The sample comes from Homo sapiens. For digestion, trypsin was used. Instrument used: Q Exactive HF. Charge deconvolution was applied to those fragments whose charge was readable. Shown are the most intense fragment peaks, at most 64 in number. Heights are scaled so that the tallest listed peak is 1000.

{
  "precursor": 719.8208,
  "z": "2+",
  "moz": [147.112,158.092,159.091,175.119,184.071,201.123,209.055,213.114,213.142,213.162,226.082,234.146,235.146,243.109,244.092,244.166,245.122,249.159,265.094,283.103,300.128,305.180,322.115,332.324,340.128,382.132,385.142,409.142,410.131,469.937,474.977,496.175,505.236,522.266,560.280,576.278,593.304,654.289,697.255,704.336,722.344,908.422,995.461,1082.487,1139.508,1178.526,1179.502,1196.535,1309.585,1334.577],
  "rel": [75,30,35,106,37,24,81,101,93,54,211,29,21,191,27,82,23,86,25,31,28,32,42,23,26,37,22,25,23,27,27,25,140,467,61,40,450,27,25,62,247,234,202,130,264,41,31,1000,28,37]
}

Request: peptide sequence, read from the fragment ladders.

Precursor record: m/z 719.8208 | charge 2+ | neutral mass 1437.627 Da.

The y ladder begins at 19.018 (water plus a proton) and is read from the C-terminus:
y1 175.119: +156.101 = R
y 522.266: +347.147 = a gap, left open
y 593.304: +71.038 = A
y 722.344: +129.040 = E
y 908.422: +186.078 = W
y 995.461: +87.039 = S
y 1082.487: +87.026 = S
y 1139.508: +57.021 = G
y 1196.535: +57.027 = G
Difference between MH+ and the last y ion: 242.10 = a mass that would fit N + Q

b series, N-terminal residue first, counted from a proton (1.007):
b2 243.109: +242.102 = a mass that would fit N + Q
b3 300.128: +57.019 = G

Combined: [242.102 Da]GGSSWEA[347.147 Da]R. These steps give only the mass of each gap.

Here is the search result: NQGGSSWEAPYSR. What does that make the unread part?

The gap of 242.102 is NQ, calculated 242.102.
The gap of 347.147 is PYS, calculated 347.148.
The peptide's calculated mass is 1437.627 Da.

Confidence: 99%
Labelled peaks:
175.119	y1
522.266	y4
593.304	y5
722.344	y6
908.422	y7
995.461	y8
1082.487	y9
1139.508	y10
1196.535	y11
243.109	b2
300.128	b3
158.092	y1-NH3
245.122	y2-NH3
505.236	y4-NH3
576.278	y5-NH3
704.336	y6-H2O
1178.526	y11-H2O
1179.502	y11-NH3
654.289	y12-NH3 2+
226.082	b2-NH3
283.103	b3-NH3
340.128	b4-NH3
159.091	imm(W)